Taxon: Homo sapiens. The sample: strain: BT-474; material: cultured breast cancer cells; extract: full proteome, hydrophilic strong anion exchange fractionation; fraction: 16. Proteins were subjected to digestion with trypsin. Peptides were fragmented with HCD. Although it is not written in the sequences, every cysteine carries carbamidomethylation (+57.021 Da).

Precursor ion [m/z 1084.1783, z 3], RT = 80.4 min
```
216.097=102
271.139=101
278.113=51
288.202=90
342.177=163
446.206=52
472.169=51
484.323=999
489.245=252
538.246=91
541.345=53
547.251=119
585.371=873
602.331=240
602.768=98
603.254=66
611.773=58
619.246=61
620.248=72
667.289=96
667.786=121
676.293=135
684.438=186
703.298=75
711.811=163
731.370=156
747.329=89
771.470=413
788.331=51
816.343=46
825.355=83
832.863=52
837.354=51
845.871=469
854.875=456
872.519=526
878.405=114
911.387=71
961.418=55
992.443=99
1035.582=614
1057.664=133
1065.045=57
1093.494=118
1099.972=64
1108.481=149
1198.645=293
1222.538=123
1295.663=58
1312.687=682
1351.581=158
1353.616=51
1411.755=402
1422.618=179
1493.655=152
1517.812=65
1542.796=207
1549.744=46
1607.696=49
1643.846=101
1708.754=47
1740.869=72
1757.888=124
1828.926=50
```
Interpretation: (carb)-NQAFIEMNTEEAANTMVNYYTSVTPVLR at M+1
Match probability: 55%
Other candidates: (carb)-NQ(deam)AFIEMNTEEAANTMVNYYTSVTPVLR 25%; (carb)-N(deam)QAFIEMNTEEAANTMVNYYTSVTPVLR 5%
Measured neutral mass: 3249.513 Da (M+1 peak)
Annotated peaks (first sequence):
216.097	int. NT
278.113	int. NY
288.202	y2
446.206	int. NTMV
484.323	y4
585.371	y5
684.438	y6
771.470	y7
872.519	y8
1035.582	y9
1198.645	y10
1295.663	y11-NH3
1312.687	y11
1411.755	y12
1542.796	y13
1643.846	y14
1740.869	y15-NH3
1757.888	y15
1828.926	y16